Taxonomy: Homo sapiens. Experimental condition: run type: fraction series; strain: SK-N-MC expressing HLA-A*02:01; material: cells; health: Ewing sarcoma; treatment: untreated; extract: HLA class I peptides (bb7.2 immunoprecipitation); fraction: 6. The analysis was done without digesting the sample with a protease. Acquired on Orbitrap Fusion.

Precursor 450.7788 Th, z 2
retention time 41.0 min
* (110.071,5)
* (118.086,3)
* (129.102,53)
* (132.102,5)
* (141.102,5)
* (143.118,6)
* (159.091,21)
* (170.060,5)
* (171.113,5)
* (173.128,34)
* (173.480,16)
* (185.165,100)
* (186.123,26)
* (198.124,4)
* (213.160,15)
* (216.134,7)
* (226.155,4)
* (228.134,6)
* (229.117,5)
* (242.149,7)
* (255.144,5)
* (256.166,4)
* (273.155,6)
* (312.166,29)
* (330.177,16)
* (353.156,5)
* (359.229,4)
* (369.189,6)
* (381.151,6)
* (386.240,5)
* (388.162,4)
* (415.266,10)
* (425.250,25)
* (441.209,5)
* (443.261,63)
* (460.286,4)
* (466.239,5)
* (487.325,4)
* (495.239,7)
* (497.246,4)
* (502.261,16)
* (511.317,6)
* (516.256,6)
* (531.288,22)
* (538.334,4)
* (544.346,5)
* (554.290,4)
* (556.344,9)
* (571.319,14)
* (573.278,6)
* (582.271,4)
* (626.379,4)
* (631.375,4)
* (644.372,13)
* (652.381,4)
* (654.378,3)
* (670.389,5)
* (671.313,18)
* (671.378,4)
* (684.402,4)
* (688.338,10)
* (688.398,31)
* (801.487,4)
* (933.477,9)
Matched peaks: a2 185.165, y7 688.398, internal-GSGK 330.177, b2 213.160, y2-H2O 228.134, internal-SGK 273.155, internal-SGKI 386.240, y5 544.346, y7-H2O 670.389, y2-NH3 229.117, internal-SGK-H2O 255.144, y6 631.375, y3 359.229, y7-NH3 671.378, y8 801.487, y4 487.325, y1 118.086
Proposed peptide: VLGSGKIQV, very high
Modified residues: none
Elemental formula: C40H73N11O12
Calculated mass: 899.5440 Da
Bond coverage: 7 of 8
Protein's organism: Homo sapiens
Stretches of unproven order: I7-Q8